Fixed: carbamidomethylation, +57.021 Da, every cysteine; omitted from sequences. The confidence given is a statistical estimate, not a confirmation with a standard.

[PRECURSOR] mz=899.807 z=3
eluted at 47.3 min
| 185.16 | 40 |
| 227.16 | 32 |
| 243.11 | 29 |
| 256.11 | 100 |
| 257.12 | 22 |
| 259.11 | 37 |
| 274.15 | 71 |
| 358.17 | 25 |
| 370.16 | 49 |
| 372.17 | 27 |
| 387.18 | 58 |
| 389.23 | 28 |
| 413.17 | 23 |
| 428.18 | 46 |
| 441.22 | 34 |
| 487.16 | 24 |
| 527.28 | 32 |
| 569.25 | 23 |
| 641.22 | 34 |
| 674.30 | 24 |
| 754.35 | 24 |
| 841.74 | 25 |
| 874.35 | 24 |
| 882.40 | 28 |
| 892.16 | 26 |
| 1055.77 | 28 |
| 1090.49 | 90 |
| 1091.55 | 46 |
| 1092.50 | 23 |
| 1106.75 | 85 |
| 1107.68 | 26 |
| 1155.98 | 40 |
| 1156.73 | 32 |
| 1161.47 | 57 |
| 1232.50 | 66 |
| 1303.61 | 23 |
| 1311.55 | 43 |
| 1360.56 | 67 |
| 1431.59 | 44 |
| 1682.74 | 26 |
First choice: DSALVTWNKPHDGGKPITN[Deamidated]YILEK [0.55] or DSALVTWNKPHDGGKPITNYILEK picked at isotope +1 [0.15] or DSALVTWN[Deamidated]KPHDGGKPITNYILEK [0.05]
Neutral mass: 2696.399 Da
Fragment annotation under the best match: b3-H2O 256.11 | b3 274.15 | y3-NH3 372.17 | b4 387.18 | y3 389.23 | y7 2+ 441.22 | b6-H2O 569.25 | b12-NH3 2+ or b12-H2O 2+ 674.30 | y15 2+ 841.74 | y18 2+ 1055.77 | y19 2+ 1106.75 | y20 2+ 1155.98 | y15 1682.74

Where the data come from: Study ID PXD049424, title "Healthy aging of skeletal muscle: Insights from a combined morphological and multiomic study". The sample is from Homo sapiens. Experimental condition: material: skeletal muscle biopsy; clinical group: healthy (no neuromuscular disorder); extract: whole tissue protein lysate, tryptic digest. The digest was prepared with trypsin. Note that the data were acquired on Orbitrap Fusion Lumos with HCD fragmentation. The fragment scans are low resolution (about ±0.5 m/z).